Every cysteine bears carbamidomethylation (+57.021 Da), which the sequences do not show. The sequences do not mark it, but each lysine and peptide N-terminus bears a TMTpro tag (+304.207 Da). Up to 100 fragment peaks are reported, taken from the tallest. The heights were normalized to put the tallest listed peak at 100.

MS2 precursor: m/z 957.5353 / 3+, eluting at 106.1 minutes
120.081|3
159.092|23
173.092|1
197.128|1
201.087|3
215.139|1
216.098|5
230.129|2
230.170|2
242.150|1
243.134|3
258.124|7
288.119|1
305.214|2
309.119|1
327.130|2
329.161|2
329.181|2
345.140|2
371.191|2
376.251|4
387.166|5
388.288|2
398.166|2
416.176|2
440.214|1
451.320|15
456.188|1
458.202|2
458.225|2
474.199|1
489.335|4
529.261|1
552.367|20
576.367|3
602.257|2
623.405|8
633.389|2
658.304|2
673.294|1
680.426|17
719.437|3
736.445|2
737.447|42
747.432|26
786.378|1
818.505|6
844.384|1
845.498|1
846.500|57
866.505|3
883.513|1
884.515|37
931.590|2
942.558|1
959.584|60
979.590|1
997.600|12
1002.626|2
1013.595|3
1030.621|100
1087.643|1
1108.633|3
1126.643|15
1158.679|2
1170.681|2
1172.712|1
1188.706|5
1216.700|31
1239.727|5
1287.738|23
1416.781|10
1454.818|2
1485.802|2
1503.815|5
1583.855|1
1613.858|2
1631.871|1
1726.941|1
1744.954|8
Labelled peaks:
y1 451.320
y2 552.367
y3 623.405
y4 680.426
y5 737.447
y6 884.515
y7 997.600
y8 1126.643
y9 1239.727
y11 1454.818
y12 1583.855
b1 376.251
b2 489.335
b3 576.367
b4 633.389
b5 747.432
b6 846.500
b7 959.584
b8 1030.621
b9 1216.700
b10 1287.738
b11 1416.781
b12 1503.815
b13 1631.871
b14 1744.954
y5-H2O 719.437
y6-H2O 866.505
y7-H2O 979.590
y8-H2O 1108.633
b7-NH3 942.558
b8-NH3 1013.595
b12-H2O 1485.802
b13-H2O 1613.858
b14-H2O 1726.941
a6 818.505
a7 931.590
a8 1002.626
a9 1188.706
int AT 173.092
int AE 201.087
int IE-CO 215.139
int SQ 216.098
int AW-CO 230.129
int QI 242.150
int IE 243.134
int AW 258.124
int AES 288.119
int ESQ-H2O 327.130
int AWA 329.161
int SQI 329.181
int ESQ 345.140
int QIE 371.191
int WAE 387.166
int AESQ 416.176
int AWAE 458.202
int ESQI 458.225
int WAES 474.199
immonium F 120.081
immonium W 159.092
tag ion 305.214
What it could be:
* ALSGNVIAWAESQIEIFGGATK 99%
Chemical formula: C118[13C]14H210N28[15N]4O38
Theoretical neutral mass: 2869.5835 Da
Matched intensity: 95%
Bond coverage: 21 of 21
From protein: Neuronal pentraxin-1 (Nptx1, P47971)
Taxon: Rattus norvegicus
Residues the ladder does not order: none

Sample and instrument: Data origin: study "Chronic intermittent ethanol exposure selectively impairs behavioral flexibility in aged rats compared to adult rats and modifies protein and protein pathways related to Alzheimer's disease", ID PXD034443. The sample was taken from Rattus norvegicus. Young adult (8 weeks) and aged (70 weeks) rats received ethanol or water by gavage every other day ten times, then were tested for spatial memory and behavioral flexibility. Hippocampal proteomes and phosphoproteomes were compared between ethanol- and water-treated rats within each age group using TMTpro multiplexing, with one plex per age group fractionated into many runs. Conditions of this sample: material: hippocampus; time: young adult (8 weeks old at start); tmt mix: ethanol gavage and water gavage rats; fraction: 14. Digested with trypsin. Spectra were acquired on Q Exactive HF.